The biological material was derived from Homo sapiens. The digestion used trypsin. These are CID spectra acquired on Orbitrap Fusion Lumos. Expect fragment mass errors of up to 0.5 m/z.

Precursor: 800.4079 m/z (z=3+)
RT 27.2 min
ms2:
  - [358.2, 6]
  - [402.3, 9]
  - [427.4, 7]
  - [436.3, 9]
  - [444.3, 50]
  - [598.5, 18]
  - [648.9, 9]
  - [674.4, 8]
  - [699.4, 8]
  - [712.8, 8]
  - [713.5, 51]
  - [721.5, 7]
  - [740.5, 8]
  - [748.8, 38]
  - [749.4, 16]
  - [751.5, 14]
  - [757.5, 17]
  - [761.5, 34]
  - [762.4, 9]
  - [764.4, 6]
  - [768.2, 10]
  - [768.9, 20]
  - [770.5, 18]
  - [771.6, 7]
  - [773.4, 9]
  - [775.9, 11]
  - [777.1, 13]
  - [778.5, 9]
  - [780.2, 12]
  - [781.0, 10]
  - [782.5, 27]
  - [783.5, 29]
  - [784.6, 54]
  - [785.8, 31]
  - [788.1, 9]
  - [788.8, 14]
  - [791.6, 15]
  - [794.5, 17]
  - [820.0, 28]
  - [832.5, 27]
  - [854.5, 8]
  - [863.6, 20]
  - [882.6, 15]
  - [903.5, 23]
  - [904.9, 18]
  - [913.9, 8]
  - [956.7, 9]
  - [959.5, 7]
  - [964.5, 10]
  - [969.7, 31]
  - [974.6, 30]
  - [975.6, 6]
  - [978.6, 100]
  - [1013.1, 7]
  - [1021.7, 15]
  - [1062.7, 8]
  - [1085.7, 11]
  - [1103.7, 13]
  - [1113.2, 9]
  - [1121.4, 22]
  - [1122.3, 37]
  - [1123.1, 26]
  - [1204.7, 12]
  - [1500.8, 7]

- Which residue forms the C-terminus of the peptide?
  R, arginine.

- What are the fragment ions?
  y(4) at 444.3, y(6) at 674.4, y(7) at 761.5, y(8) at 832.5, y(9) at 903.5, y(10) at 974.6, y(11) at 1103.7, y(12) at 1204.7, y(15) at 1500.8, y(19)++ at 1021.7, b(1) at 358.2, b(4) at 770.5, b(8)++ at 598.5, b(9)++ at 648.9, b(10)++ at 713.5, b(11)++ at 748.8, b(12)++ at 784.6, b(13)++ at 820.0, b(14)++ at 863.6, b(15)++ at 913.9, b(18)++ at 1062.7, b(19)++ at 1113.2, y(4)-NH3 at 427.4, b(5)-NH3 at 882.6, b(14)-H2O++ at 854.5, b(16)-H2O++ at 969.7, b(16)++ or b(6)-H2O at 978.6, precursor-H2O+++ at 794.5, y(7) isotope at 762.4, b(4) isotope at 771.6, y(10) isotope at 975.6

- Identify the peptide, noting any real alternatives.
  1. [TMT6plex]-QQQREPAQTEAAASTEPATR (prob. 99%)

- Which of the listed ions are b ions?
  b1, b4, b8, b9, b10, b11, b12, b13, b14, b15, b18 and b19.